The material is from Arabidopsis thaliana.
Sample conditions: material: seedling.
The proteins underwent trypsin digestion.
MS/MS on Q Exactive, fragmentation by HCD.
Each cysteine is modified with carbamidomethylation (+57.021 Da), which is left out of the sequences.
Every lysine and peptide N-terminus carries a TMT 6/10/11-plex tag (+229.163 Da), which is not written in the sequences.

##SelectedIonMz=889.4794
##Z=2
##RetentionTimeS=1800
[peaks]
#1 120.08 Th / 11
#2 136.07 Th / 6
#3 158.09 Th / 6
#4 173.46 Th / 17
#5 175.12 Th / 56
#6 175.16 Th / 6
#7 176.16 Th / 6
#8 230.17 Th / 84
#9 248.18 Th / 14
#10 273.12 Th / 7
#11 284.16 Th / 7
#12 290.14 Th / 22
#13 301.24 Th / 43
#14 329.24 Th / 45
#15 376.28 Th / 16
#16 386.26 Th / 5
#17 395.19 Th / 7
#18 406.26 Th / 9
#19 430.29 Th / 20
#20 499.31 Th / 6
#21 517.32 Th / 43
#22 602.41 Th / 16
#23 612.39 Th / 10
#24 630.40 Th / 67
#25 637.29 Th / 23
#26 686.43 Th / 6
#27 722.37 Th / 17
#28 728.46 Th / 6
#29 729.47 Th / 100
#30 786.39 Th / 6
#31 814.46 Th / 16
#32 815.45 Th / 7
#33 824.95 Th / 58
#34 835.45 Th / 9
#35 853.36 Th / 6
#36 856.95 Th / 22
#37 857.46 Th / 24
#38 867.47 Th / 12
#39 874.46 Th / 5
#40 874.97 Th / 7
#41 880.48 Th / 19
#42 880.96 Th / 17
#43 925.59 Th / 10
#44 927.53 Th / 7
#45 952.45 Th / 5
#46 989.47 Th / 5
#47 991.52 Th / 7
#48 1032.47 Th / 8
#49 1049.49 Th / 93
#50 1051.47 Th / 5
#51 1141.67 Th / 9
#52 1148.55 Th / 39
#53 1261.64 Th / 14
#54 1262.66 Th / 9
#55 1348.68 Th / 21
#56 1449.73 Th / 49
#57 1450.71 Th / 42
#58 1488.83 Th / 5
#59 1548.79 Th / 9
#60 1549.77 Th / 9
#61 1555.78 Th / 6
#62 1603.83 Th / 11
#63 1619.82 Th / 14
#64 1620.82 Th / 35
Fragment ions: [(175.12, "y1 +R"), (290.14, "y2 +D"), (637.29, "y5 +FAE"), (853.36, "y7 +SE"), (1049.49, "y9 +PV"), (1148.55, "y10 +V"), (1261.64, "y11 +I"), (1348.68, "y12 +S"), (1449.73, "y13 +T"), (329.24, "b1 +V"), (430.29, "b2 +T"), (517.32, "b3 +S"), (630.40, "b4 +I"), (729.47, "b5 +V"), (925.59, "b7 +PV"), (1141.67, "b9 +SE"), (1488.83, "b12 +FAE"), (1603.83, "b13 +D"), (158.09, "y1-NH3"), (273.12, "y2-NH3"), (1032.47, "y9-NH3"), (499.31, "b3-H2O"), (612.39, "b4-H2O"), (301.24, "a1"), (880.48, "prec-H2O²⁺"), (880.96, "prec-NH3²⁺"), (284.16, "int PVS"), (120.08, "immonium F"), (230.17, "tag ion")]
Candidate: VTSIVPVSEFAEDR
Conf.: almost certain
Modified residues: only the fixed ones
Precursor mass error: -1.0 ppm
Bond coverage: 9 of 13
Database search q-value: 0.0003
Residues the ladder does not order: P6-V7, S8-E9, F10-E12